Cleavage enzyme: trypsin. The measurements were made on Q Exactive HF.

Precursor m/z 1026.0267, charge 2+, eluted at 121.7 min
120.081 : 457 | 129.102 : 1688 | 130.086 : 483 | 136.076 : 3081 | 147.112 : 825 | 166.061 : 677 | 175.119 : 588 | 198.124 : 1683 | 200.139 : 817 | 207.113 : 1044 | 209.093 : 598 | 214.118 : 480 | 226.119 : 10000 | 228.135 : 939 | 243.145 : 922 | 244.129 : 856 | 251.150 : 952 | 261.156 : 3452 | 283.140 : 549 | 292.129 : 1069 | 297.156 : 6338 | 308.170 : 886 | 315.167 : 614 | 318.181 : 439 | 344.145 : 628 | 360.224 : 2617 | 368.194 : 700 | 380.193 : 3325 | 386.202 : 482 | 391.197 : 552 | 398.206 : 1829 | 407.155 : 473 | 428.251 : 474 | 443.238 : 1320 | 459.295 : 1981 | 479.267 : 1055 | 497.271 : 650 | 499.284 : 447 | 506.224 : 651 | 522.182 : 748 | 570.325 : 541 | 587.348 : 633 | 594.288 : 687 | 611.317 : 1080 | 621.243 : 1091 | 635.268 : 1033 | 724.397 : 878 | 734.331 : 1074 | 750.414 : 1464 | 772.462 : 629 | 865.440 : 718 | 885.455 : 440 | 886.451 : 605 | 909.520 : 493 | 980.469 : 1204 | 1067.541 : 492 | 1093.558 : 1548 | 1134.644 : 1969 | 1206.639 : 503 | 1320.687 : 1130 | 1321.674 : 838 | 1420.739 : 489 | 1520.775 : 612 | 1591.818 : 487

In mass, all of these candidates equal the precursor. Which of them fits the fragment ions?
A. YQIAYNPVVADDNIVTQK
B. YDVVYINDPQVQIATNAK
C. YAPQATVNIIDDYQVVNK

Answer C: YAPQATVNIIDDYQVVNK.

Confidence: 0.99
Peaks accounted for:
129.102: y1-H2O
130.086: y1-NH3
136.076: imm Y
147.112: y1
207.113: a2
243.145: y2-H2O
244.129: y2-NH3
261.156: y2
297.156: internal-APQ
315.167: internal-TVN
344.145: internal-IDD
360.224: y3
368.194: internal-APQA
386.202: internal-ATVN
391.197: internal-YQV
398.206: internal-PQAT
407.155: internal-DYQ
428.251: internal-TVNI
459.295: y4
497.271: internal-PQATV
506.224: internal-DYQV
522.182: internal-DDYQ
570.325: y5-NH3
587.348: y5
611.317: internal-PQATVN
750.414: y6
865.440: y7
980.469: y8
1093.558: y9
1206.639: y10
1320.687: y11
1520.775: y13
1591.818: y14